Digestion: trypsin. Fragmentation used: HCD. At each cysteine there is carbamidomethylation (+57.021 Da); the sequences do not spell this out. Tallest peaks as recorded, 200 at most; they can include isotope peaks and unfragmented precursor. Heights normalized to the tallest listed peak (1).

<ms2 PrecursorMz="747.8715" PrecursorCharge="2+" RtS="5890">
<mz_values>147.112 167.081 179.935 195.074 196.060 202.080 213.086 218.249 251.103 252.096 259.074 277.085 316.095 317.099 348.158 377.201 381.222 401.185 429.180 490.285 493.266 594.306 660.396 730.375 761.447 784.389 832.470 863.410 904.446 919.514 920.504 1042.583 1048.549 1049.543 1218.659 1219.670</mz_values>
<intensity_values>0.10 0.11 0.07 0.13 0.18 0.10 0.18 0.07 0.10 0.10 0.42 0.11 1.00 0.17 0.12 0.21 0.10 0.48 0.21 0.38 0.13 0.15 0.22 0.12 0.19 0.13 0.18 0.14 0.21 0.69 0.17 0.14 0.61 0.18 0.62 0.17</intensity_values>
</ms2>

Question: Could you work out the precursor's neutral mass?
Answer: 1493.728 Da = 2 × (m/z − 1.00728).

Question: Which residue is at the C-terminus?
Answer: Lysine (K)

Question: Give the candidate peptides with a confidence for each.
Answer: EM(ox)GLESATGILTEK (confident, 99%)

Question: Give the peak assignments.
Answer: 147.112 (y1), 377.201 (y3), 490.285 (y4), 660.396 (y6), 761.447 (y7), 381.222 (y7++), 832.470 (y8), 919.514 (y9), 1048.549 (y10), 1218.659 (y12), 277.085 (b2), 213.086 (b2-CH4SO), 259.074 (b2-H2O), 316.095 (b3-H2O), 429.180 (b4-H2O), 317.099 (b3-H2O iso1), 1049.543 (y10 iso1), 1219.670 (y12 iso1)

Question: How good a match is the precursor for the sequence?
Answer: m/z (calc) = 747.8714; error = +0.1 ppm.

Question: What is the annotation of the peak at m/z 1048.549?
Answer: The m/z 1048.549 peak is y10, meaning the last 10 residues (ESATGILTEK), charge 1+.

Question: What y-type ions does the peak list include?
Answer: y1, y3, y4, y6, y7, y8, y9, y10 and y12.

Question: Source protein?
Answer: Predicted metal-dependent hydrolase (Bd3303, Q6MI67, Bdellovibrio bacteriovorus), residues 101 to 114.